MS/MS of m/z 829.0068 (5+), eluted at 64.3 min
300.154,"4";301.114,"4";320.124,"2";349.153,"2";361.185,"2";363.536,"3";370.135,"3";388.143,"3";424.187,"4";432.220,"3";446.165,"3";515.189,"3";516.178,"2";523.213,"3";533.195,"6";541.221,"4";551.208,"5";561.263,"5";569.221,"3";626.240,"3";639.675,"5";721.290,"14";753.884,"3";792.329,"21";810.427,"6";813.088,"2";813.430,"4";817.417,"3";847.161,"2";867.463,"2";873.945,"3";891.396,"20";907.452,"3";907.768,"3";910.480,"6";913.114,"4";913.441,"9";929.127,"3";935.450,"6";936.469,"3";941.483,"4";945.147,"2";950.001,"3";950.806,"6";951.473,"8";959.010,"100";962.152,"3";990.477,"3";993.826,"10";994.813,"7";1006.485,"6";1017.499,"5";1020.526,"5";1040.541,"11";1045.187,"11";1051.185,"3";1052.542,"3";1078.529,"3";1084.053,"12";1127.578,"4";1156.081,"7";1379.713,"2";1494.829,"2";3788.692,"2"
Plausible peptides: {"DAILSGKFDQVRVNLPNGDMVGHTGDIEATVVAC(+57.02)EAADR": "90%"}
Mods: carbamidomethylation on C34
Calculated monoisotopic mass: 4140.0004 Da
Intensity explained: 28%
Backbone bonds with an ion: 13 of 38
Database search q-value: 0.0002
Order not shown by the fragments: D1-I3, L4-D19, M20-D26, A37-R39
Peaks accounted for:
m/z 300.154: b(3)
m/z 361.185: y(3)
m/z 432.220: y(4)
m/z 515.189: int(PNGDM)
m/z 561.263: y(5)
m/z 721.290: y(6)
m/z 792.329: y(7)
m/z 891.396: y(8)
m/z 913.114: b(26)³⁺
m/z 913.441: b(26)³⁺ isotope
m/z 950.806: b(27)³⁺
m/z 990.477: y(9)
m/z 993.826: b(28)³⁺
m/z 1017.499: b(29)³⁺
m/z 1020.526: b(19)²⁺
m/z 1051.185: b(30)³⁺

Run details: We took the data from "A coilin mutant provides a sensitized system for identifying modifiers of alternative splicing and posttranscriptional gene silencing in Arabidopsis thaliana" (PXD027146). The sample analysed here came from Arabidopsis thaliana. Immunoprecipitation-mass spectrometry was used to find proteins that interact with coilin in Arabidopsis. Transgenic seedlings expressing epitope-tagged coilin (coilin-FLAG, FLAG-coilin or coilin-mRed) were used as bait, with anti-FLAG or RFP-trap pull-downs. The sample: strain: Col-0; material: seedlings; time: 2 weeks old. Proteins were proteolysed with trypsin. The instrument was Q Exactive, and the fragmentation method was HCD.